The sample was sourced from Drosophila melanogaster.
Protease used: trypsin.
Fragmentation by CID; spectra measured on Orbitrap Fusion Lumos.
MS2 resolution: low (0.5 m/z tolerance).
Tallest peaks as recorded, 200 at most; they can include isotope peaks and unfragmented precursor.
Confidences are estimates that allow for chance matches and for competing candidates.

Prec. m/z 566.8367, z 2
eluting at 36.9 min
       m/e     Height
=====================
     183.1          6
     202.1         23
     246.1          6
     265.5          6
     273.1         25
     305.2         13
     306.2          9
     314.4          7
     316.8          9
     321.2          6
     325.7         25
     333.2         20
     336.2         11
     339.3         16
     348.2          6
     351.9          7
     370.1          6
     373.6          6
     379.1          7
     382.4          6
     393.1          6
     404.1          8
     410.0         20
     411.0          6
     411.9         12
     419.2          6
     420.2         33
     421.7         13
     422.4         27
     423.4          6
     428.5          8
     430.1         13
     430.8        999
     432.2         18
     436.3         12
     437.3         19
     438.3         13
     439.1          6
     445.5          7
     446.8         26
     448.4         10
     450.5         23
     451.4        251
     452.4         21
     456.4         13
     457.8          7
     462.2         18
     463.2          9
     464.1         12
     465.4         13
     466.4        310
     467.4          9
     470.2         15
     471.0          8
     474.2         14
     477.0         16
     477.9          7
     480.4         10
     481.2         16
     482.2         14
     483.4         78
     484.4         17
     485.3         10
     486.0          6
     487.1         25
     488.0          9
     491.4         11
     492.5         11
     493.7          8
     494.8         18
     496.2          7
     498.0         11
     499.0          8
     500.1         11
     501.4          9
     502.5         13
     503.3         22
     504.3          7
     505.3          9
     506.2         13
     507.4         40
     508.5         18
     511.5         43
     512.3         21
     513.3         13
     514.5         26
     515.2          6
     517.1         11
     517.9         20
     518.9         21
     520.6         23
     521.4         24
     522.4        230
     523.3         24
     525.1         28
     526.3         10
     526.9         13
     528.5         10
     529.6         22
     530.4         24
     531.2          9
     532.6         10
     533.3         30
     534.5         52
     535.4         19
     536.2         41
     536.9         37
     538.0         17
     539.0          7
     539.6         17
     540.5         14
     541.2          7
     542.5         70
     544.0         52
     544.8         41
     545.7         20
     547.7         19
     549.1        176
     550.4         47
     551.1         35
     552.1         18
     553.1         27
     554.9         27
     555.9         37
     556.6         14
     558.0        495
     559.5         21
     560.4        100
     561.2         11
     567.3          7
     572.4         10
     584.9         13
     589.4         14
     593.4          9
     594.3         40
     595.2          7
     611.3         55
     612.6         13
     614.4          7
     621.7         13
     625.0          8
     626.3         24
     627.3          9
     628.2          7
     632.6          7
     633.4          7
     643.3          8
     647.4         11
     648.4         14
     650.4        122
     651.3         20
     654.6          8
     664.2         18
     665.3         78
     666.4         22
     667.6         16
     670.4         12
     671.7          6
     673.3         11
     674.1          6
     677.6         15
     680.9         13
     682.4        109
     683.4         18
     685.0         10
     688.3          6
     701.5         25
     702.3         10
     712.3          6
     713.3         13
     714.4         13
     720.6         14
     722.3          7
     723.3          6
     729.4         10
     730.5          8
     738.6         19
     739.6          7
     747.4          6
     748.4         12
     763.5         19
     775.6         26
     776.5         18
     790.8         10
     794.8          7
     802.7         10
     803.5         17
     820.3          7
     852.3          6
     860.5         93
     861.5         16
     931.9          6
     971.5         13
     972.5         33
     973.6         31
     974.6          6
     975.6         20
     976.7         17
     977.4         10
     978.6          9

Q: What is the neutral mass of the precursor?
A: It is 1131.659 Da, since (m/z − 1.00728) × 2 gives that value.

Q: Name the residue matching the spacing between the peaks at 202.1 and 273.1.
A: gap=71.0; residue=alanine (A); residue mass=71.0

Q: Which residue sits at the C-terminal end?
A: Lysine, i.e. K.

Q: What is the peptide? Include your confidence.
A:
  SNAPIQAK(tmtpro) - 0.99

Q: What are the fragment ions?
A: 451.4 (y1); 522.4 (y2); 650.4 (y3); 860.5 (y5); 430.8 (y5^2); 466.4 (y6^2); 202.1 (b2); 273.1 (b3); 483.4 (b5); 611.3 (b6); 682.4 (b7); 594.3 (b6-NH3); 665.3 (b7-NH3); 558.0 (precursor-H2O^2); 452.4 (y1 isotope); 484.4 (b5 isotope); 595.2 (b6-NH3 isotope); 651.3 (y3 isotope); 666.4 (b7-NH3 isotope); 683.4 (b7 isotope); 861.5 (y5 isotope)

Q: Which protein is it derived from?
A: MIP22064p (CG11279-RA, D5SHL7), residues 53 to 60; the same sequence is also encoded elsewhere (other genes: 1).

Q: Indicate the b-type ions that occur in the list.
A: b2, b3, b5, b6 and b7.